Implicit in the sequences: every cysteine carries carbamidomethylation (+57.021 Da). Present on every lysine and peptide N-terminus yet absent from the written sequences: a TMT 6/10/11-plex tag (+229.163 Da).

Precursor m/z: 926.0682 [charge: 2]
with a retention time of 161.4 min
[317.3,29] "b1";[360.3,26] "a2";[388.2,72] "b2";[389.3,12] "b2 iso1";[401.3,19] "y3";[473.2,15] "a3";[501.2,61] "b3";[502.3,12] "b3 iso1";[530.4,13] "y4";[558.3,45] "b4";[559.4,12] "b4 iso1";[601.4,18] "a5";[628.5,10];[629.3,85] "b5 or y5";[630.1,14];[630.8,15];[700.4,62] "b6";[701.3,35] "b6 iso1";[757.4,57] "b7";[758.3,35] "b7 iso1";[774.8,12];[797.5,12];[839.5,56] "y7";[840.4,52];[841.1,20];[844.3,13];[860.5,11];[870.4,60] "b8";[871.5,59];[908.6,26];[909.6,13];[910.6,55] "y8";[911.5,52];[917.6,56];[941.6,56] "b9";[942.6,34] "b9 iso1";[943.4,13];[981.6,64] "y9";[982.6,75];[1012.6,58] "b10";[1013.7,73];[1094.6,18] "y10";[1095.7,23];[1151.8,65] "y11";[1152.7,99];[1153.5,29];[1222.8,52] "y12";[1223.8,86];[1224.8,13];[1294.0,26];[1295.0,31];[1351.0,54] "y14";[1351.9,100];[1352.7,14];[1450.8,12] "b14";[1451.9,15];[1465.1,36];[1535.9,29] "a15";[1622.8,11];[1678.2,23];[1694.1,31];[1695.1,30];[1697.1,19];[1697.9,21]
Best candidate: SALGAAGLAAPLVELLR
Assignment confidence: firm
Alternatives: none close
PTMs: only the fixed ones; Mass error: +1.4 ppm; Share of listed intensity explained: 52%; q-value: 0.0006; Protein: Uncharacterized protein (PAPYR_9225, A0ABQ8UDK3); Residues: 605-621; Species: Paratrimastix pyriformis

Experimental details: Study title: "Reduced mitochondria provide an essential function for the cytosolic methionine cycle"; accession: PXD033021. The material is from Paratrimastix pyriformis. Experimental condition: material: cells; tmt channels: differential centrifugation subcellular fractions (LOPIT). Enzymatic digestion was performed using trypsin. Setup: Orbitrap Fusion, CID. Fragment m/z values are accurate only to about 0.5.